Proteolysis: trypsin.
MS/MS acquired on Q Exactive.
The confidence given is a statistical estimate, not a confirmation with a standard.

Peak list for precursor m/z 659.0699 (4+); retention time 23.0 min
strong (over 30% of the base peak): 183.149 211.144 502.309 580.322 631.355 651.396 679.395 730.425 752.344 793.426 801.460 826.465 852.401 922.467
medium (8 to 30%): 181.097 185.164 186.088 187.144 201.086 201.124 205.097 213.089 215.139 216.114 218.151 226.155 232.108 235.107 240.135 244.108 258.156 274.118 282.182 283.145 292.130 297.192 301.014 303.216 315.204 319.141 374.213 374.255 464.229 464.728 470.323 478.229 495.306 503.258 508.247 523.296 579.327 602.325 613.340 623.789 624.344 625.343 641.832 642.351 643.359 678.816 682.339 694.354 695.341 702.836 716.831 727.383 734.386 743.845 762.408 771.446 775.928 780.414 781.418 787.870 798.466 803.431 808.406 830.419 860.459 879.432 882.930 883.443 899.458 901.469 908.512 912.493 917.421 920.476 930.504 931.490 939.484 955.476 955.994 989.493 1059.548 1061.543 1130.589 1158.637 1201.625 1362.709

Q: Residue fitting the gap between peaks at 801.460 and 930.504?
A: The gap comes to 129.044. The residue that fits is glutamate (E), residue mass 129.043.

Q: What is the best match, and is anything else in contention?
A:
1. FGNAASRNHSFGWAAEEAVEQARK (prob. 99%)

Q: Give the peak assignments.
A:
y2 303.216
y3 374.255
y4 502.309
y5 631.355
y6 730.425
y7 801.460
y8 930.504
y9 1059.548
y10 1130.589
y11 1201.625
y12²⁺ 694.354
b2 205.097
b3 319.141
b9²⁺ 478.229
b12²⁺ 623.789
b13²⁺ 716.831
b14²⁺ 752.344
b15²⁺ 787.870
b16²⁺ 852.401
y5-H2O 613.340
y8-H2O 912.493
b14-NH3²⁺ 743.845
SFG-H2O internal 274.118
SFG internal 292.130

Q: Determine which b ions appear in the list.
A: b2, b3, b9, b12, b13, b14, b15 and b16.

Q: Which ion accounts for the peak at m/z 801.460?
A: At m/z 801.460 the ion is y7, which denotes the last 7 residues (AVEQARK), charge 1+.

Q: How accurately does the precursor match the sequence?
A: Using the theoretical m/z of 659.0706, one obtains an error of -1.0 ppm.